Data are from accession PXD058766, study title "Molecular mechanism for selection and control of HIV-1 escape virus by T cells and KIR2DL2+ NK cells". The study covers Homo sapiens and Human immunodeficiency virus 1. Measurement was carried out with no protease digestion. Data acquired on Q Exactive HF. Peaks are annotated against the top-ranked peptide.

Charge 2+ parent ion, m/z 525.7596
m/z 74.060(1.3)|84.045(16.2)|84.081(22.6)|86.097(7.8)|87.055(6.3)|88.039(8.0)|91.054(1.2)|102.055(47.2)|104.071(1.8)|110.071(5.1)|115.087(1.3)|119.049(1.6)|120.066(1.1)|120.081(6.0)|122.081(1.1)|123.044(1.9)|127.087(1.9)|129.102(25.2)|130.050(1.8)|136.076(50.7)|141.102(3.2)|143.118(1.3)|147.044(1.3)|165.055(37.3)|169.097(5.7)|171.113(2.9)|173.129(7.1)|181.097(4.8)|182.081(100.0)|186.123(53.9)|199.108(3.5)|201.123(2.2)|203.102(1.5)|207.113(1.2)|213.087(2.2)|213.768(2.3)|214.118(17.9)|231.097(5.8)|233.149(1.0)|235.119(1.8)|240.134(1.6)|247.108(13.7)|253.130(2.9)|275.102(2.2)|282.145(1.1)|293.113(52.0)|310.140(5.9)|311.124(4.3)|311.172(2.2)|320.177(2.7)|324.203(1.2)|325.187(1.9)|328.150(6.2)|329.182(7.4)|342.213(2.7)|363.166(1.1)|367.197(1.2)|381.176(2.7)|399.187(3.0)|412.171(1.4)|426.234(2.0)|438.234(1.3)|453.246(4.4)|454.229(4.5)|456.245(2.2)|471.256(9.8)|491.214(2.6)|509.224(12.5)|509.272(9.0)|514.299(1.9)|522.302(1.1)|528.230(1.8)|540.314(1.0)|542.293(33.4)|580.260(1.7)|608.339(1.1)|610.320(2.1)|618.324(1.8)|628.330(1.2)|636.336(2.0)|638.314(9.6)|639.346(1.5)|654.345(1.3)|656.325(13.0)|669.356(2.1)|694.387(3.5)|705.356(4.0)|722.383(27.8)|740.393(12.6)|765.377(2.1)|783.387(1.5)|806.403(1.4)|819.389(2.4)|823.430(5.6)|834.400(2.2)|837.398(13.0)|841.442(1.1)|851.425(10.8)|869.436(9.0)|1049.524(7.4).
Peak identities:
mz,ion
182.081,y1 +Y
311.124,y2 +E
412.171,y3 +T
509.224,y4 +P
580.260,y5 +A
837.398,y7 +KE
214.118,b2 +NV
342.213,b3 +K
471.256,b4 +E
542.293,b5 +A
639.346,b6 +P
320.177,b6²⁺
740.393,b7 +T
869.436,b8 +E
293.113,y2-H2O
491.214,y4-H2O
819.389,y7-H2O
324.203,b3-H2O
325.187,b3-NH3
453.246,b4-H2O
454.229,b4-NH3
311.172,b6-H2O²⁺
722.383,b7-H2O
851.425,b8-H2O
87.055,a1
186.123,a2
514.299,a5
841.442,a8
141.102,internal AP-CO
169.097,internal AP
171.113,internal PT-CO
181.097,internal PT-H2O
199.108,internal PT
203.102,internal TE-CO
213.087,internal TE-H2O
231.097,internal TE
310.140,internal PTE-H2O
328.150,internal PTE
329.182,internal KEA
399.187,internal EAPT
426.234,internal KEAP
74.060,T immonium
84.045,E-H2O immonium
84.081,K-NH3 immonium
102.055,E immonium
136.076,Y immonium
Assignment: NVKEAPTEY (prob. 0.99)
Modified residues: none
Molecular formula: C46H71N11O17
Theoretical neutral mass: 1049.5029 Da
Bonds covered: 7 of 8
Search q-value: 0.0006
Precursor neutral mass: 1049.505 Da
Order taken from the database: N1-V2